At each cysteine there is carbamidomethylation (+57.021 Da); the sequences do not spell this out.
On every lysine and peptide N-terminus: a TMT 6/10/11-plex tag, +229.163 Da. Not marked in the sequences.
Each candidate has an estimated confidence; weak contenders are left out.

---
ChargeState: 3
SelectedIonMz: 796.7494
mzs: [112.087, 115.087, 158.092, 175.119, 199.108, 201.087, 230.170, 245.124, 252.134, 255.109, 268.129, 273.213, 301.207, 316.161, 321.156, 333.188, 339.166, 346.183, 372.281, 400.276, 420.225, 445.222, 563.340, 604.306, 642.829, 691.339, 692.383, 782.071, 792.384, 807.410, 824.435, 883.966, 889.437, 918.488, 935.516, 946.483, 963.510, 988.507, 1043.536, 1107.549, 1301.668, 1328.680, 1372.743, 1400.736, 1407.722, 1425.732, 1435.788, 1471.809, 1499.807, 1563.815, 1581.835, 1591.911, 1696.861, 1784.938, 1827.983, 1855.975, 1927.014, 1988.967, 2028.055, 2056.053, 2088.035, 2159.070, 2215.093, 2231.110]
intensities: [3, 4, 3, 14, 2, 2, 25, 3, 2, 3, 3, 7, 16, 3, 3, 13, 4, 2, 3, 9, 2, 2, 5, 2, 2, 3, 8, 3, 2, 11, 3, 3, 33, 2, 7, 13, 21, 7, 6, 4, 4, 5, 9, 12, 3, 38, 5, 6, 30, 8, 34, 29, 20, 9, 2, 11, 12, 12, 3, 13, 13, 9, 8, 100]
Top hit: AVYEDRPPGSVVPTSAAEASR (prob. 99%)
Modified residues: only the fixed ones; Chemical formula: C100[13C]4H167N28[15N]O35; Share of listed intensity explained: 73%; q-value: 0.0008; Protein match: WD repeat-containing protein 13 (WDR13, Q9H1Z4); Neutral mass: 2387.226 Da; Stretches of unproven order: P8-S10, A19-S20
Ion assignments: 112.087 [immonium R-NH3] | 158.092 [y1-NH3] | 175.119 [y1] | 199.108 [int PT] | 201.087 [int AE] | 230.170 [cleaved tag] | 245.124 [y2-NH3] | 252.134 [int PPG] | 273.213 [a1] | 301.207 [b1] | 316.161 [y3-NH3] | 333.188 [y3] | 339.166 [int PPGS] | 372.281 [a2] | 400.276 [b2] | 445.222 [y9(2+)] | 563.340 [b3] | 604.306 [y6] | 642.829 [b10-NH3(2+)] | 691.339 [y7] | 692.383 [b4] | 792.384 [y8] | 807.410 [b5] | 883.966 [b15-H2O(2+)] | 889.437 [y9] | 935.516 [a6] | 946.483 [b6-NH3] | 963.510 [b6] | 988.507 [y10] | 1043.536 [b7-NH3] | 1301.668 [b10] | 1328.680 [y14] | 1372.743 [a11] | 1400.736 [b11] | 1407.722 [y15-H2O] | 1425.732 [y15] | 1471.809 [a12] | 1499.807 [b12] | 1563.815 [y16-H2O] | 1581.835 [y16] | 1696.861 [y17] | 1784.938 [b15] | 1827.983 [a16] | 1855.975 [b16] | 1927.014 [b17] | 1988.967 [y19] | 2028.055 [a18] | 2056.053 [b18] | 2088.035 [y20]

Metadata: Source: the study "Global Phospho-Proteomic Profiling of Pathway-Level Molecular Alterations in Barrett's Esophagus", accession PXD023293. The analysed material came from Homo sapiens. Experimental condition: material: esophageal biopsy; multiplexed: Barrett's esophagus, paired adjacent normal and non-Barrett's control biopsies. The proteins had been digested by trypsin. Measured on Q Exactive HF-X. Where isotope peaks gave a fragment's charge, it was converted to its singly charged m/z.